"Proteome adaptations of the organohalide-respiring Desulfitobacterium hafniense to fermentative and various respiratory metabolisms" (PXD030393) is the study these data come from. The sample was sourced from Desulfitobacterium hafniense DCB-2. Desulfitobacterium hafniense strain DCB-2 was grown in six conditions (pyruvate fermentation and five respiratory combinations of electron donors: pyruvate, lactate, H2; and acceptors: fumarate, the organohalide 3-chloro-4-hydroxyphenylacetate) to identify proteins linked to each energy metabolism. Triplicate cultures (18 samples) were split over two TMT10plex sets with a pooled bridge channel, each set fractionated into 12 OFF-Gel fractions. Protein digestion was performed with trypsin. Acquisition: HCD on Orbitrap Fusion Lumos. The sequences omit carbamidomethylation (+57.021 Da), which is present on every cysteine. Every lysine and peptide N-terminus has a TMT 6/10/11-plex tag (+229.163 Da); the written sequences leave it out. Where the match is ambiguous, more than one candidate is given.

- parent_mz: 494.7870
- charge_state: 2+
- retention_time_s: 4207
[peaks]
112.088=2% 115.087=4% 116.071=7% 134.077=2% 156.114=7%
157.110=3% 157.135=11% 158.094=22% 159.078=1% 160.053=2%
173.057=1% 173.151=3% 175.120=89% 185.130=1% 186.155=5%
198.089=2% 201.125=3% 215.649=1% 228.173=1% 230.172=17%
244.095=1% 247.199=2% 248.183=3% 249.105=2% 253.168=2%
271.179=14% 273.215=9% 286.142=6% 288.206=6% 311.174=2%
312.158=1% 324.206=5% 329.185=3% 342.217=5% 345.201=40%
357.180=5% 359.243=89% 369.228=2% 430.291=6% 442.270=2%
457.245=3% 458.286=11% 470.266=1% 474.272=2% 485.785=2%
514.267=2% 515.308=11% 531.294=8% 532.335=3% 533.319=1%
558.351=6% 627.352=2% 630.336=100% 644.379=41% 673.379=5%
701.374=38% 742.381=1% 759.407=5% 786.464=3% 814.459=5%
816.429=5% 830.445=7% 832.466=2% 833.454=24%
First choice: DIGDALR
Reliability: very high
Modified residues: only the fixed ones
Calculated mass: 987.5552 Da
Mass error: +4.3 ppm
Bond coverage: 6 of 6
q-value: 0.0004
Organism: Desulfitobacterium hafniense
Matched peaks: 175.120 = y1; 288.206 = y2; 359.243 = y3; 474.272 = y4; 531.294 = y5; 644.379 = y6; 345.201 = b1; 458.286 = b2; 515.308 = b3; 630.336 = b4; 701.374 = b5; 814.459 = b6; 157.110 = y1-H2O; 158.094 = y1-NH3; 271.179 = y2-NH3; 342.217 = y3-NH3; 457.245 = y4-NH3; 514.267 = y5-NH3; 627.352 = y6-NH3; 430.291 = a2; 673.379 = a5; 786.464 = a6; 485.785 = prec-H2O²⁺; 157.135 = AL-CO internal; 173.057 = GD internal; 185.130 = AL internal; 244.095 = GDA internal; 286.142 = IGD internal; 357.180 = IGDA internal; 112.088 = R-NH3 immonium; 230.172 = intact tag